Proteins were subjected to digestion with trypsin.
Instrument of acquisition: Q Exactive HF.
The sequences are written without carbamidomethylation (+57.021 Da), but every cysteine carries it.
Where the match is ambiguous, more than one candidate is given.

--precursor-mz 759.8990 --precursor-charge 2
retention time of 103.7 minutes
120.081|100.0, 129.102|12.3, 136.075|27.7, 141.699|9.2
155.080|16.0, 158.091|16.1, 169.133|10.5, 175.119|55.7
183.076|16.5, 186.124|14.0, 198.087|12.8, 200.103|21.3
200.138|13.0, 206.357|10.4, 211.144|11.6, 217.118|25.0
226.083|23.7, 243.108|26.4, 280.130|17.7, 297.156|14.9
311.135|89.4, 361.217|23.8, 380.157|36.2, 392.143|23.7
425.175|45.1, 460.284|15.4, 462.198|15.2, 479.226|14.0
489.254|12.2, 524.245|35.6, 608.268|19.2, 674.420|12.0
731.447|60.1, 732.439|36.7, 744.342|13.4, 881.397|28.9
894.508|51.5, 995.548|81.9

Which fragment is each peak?
  175.12 y1+
  361.22 y3+
  460.28 y4+
  674.42 y6+
  731.45 y7+
  894.51 y8+
  995.55 y9+
  183.08 b2+
  311.14 b3+
  425.18 b4+
  524.25 b5+
  158.09 y1-NH3+
  608.27 b6-NH3+
  155.08 a2+
  200.10 internal AQ
  243.11 internal QN
  136.08 imm. Y

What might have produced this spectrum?
[Gln->pyro-Glu]-QAQNVTYGTIVSVR
How sure: 99%
Not ruled out: none close

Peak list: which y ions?
y1, y3, y4, y6, y7, y8 and y9.

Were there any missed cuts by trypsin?
It has none.

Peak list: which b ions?
b2, b3, b4 and b5.

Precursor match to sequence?
Theoretical m/z = 759.8992, thus error = -0.2 ppm.